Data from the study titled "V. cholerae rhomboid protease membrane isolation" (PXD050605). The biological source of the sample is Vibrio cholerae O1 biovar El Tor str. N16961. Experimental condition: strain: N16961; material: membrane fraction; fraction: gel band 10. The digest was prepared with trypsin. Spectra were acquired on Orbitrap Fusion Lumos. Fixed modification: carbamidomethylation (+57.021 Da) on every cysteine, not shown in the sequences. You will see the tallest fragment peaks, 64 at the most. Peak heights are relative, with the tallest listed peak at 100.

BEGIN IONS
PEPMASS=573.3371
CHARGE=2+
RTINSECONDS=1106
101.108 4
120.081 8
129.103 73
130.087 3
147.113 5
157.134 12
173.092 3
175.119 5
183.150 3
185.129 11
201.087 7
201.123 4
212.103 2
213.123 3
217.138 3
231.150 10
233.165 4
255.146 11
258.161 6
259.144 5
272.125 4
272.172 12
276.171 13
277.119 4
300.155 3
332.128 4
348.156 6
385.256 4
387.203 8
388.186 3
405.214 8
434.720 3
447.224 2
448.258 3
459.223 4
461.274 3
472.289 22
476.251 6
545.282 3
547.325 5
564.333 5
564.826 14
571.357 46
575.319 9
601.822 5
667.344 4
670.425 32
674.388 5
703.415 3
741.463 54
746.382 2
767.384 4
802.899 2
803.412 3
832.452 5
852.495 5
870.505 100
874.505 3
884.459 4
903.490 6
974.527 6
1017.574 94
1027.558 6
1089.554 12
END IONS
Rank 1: KFEAVVSIPR (0.99)
Calculated monoisotopic mass: 1144.6604 Da
Precursor mass error: -0.7 ppm
Bonds covered: 9 of 9
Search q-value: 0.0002
Protein match: Sigma-54 modulation protein, putative (VC_0706, Q9KU23)
Position in protein: 50-59
Neutral mass: 1144.660 Da
Stretches of unproven order: none
Fragment matches: 101.108 a1; 120.081 immonium F; 173.092 int(EA-CO); 175.119 y1; 201.087 int(EA); 201.123 int(SI); 255.146 y2-NH3; 258.161 b2-H2O; 259.144 b2-NH3; 272.172 y2; 276.171 b2; 277.119 int(FE); 300.155 int(EAV); 348.156 int(FEA); 385.256 y3; 387.203 b3-H2O; 388.186 b3-NH3; 405.214 b3; 447.224 int(FEAV); 448.258 a4; 459.223 b4-NH3; 472.289 y4; 476.251 b4; 547.325 a5; 564.333 precursor-H2O(2+); 564.826 precursor-NH3(2+); 571.357 y5; 575.319 b5; 670.425 y6; 674.388 b6; 741.463 y7; 852.495 y8-H2O; 870.505 y8; 874.505 b8; 1017.574 y9
Looks chimeric with: LAAEMLDAAENKGSAVK/3 at m/z 573.30, with 147.113 y1; 185.129 b2; 461.274 y5; 703.415 y7; 832.452 y8; 903.490 y9; 974.527 y10; 1089.554 y11